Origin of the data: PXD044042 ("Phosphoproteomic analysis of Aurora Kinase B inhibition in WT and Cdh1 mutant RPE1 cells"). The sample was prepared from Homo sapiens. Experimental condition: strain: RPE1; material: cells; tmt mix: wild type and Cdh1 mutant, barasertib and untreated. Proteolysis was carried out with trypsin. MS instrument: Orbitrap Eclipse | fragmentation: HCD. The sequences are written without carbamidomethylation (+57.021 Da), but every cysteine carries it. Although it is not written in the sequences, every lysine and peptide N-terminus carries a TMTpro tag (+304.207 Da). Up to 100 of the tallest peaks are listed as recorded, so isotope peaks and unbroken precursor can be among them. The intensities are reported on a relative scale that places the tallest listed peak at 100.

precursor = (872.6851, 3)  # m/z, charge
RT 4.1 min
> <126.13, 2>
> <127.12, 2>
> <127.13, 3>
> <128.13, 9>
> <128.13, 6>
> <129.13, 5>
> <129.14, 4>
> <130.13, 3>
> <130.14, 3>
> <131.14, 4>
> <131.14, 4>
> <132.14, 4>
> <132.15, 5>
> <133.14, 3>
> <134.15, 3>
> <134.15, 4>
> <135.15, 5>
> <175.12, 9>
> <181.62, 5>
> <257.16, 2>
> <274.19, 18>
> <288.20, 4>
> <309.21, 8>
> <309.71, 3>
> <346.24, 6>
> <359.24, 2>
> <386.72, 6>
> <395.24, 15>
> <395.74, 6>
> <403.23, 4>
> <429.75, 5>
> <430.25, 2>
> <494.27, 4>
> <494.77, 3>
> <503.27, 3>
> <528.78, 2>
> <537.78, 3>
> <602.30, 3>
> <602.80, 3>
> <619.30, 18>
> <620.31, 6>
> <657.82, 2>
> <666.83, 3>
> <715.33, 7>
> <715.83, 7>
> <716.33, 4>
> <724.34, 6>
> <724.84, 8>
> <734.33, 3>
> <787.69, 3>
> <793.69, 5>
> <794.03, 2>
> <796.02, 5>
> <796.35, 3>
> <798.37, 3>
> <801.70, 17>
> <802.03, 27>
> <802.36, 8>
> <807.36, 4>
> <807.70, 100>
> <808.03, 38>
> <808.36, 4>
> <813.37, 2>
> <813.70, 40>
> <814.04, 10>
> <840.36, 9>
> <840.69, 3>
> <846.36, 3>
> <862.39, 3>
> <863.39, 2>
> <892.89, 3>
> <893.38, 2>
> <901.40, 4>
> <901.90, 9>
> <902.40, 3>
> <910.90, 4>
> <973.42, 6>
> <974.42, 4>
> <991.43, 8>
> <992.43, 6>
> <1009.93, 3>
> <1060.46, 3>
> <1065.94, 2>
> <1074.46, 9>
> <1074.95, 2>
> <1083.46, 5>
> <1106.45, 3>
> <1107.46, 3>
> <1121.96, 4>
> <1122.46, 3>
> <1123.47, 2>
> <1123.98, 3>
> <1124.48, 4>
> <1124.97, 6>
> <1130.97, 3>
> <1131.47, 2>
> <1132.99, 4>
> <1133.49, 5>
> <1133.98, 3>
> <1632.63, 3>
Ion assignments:
reporter ion	126.13
reporter ion	127.12
reporter ion	127.13
reporter ion	128.13
reporter ion	128.13
reporter ion	129.13
reporter ion	129.14
reporter ion	130.13
reporter ion	130.14
reporter ion	131.14
reporter ion	131.14
reporter ion	132.14
reporter ion	132.15
reporter ion	133.14
reporter ion	134.15
reporter ion	134.15
reporter ion	135.15
y1	175.12
y2-NH3	257.16
y2	274.19
b2²⁺	309.21
b2²⁺ iso1	309.71
b4-NH3²⁺	386.72
b4²⁺	395.24
b4²⁺ iso1	395.74
y3	403.23
b5-H3PO4²⁺	429.75
b5-H3PO4²⁺ iso1	430.25
b6-H3PO4²⁺	494.27
b6-H3PO4²⁺ iso1	494.77
y5	619.30
y5 iso1	620.31
y6	734.33
y7	862.39
y7 iso1	863.39
y8-H2O	973.42
y8-H2O iso1	974.42
y8	991.43
y8 iso1	992.43
y9	1106.45
y9 iso1	1107.46
Proposed peptides:
- RRGDS(ph)ES(ph)EEDEQDSEEVR [95%]
Modified residues: phosphorylation on S5 and phosphorylation on S7
Theoretical neutral mass: 2615.0346 Da
Precursor error: -0.4 ppm
Intensity explained: 33%
Cleavages seen: 10 of 17
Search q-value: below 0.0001
Protein: Splicing factor C9orf78 (C9orf78, Q9NZ63)
Organism: Homo sapiens